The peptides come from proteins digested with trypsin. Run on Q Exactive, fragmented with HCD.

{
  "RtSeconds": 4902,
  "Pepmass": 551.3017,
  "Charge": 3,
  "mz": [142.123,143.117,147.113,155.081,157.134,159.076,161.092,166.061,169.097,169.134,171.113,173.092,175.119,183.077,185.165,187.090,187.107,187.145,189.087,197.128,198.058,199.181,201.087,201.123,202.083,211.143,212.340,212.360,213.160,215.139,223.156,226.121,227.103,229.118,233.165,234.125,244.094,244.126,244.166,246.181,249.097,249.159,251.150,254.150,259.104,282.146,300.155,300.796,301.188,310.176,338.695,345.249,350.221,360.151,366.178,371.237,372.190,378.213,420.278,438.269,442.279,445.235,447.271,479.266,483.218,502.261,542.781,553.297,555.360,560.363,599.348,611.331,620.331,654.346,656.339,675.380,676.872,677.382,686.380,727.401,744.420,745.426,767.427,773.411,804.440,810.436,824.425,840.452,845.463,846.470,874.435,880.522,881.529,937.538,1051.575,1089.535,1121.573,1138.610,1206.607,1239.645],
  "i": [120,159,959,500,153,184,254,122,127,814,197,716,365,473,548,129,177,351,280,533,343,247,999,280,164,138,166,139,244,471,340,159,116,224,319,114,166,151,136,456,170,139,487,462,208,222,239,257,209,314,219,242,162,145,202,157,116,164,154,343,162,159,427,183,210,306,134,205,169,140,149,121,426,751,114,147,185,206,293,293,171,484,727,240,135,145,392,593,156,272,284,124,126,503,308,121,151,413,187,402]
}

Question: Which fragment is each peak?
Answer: y1 (147.113) | y2 (310.176) | y3 (438.269) | y4 (553.297) | y5 (654.346) | y6 (767.427) | y7 (880.522) | y8 (937.538) | y9 (1051.575) | y10 (1138.610) | y11 (1239.645) | y11²⁺ (620.331) | y12²⁺ (676.872) | b2 (201.087) | b3 (300.155) | y10-NH3 (1121.573) | y11-H2O²⁺ (611.331) | b2-H2O (183.077) | b3-H2O (282.146) | a2 (173.092) | internal SNG (259.104) | internal TSNG (360.151) | internal SNGL (372.190) | y7 13C (881.529)

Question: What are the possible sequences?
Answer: EAVITSNGLLTDKYK, probability 99%